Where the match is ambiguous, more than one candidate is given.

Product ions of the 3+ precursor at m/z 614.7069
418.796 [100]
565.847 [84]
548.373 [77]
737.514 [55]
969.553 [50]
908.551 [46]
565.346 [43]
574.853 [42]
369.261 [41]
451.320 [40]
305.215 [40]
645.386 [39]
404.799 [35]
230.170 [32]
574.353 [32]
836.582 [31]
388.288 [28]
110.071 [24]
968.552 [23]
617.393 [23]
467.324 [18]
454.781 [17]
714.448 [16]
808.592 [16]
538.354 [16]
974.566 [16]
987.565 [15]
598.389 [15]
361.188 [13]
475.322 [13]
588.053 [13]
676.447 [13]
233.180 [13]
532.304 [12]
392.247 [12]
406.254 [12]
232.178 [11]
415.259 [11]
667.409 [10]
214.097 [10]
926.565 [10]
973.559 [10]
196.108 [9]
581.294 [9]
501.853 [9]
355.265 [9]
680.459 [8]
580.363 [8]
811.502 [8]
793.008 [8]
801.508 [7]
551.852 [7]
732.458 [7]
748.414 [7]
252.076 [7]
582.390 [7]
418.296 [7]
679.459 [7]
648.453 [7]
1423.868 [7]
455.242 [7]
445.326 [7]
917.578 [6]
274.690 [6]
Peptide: [TMTpro]-K[TMTpro]VPPPS[Phospho]PK[TMTpro]
ID confidence: 99%
Calculated monoisotopic mass: 1841.0998 Da; Explained intensity: 41%; Cleavages seen: 5 of 7; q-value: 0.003; From protein: ATPase family AAA domain-containing protein 5 (ATAD5, Q96QE3); Protein positions: 1217-1224; Protein's organism: Homo sapiens; Residues whose order the peaks leave open: P4-S6
Fragment annotation: 274.690 y2++; 305.215 tag ion; 369.261 b1++; 406.254 y5-H3PO4++; 418.796 b2++; 451.320 y1; 454.781 y6-H3PO4++; 455.242 y5++; 467.324 b3++; 548.373 y2; 617.393 y3-H3PO4; 714.448 y4-H3PO4; 737.514 b1; 808.592 a2; 811.502 y5-H3PO4; 836.582 b2; 908.551 y6-H3PO4

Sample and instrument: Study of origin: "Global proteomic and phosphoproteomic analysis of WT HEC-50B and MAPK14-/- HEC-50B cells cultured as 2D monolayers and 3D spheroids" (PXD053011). The biological material was derived from Homo sapiens. The sample: strain: HEC-50B; material: cells; time: 12 days culture; extract: phosphopeptides (Fe-NTA enrichment); mixed conditions: wild type and MAPK14 knockout, 2D monolayer and 3D spheroid; fraction: 1. Proteolysis was carried out with trypsin. Spectra were acquired by HCD fragmentation; the instrument was Orbitrap Exploris 480.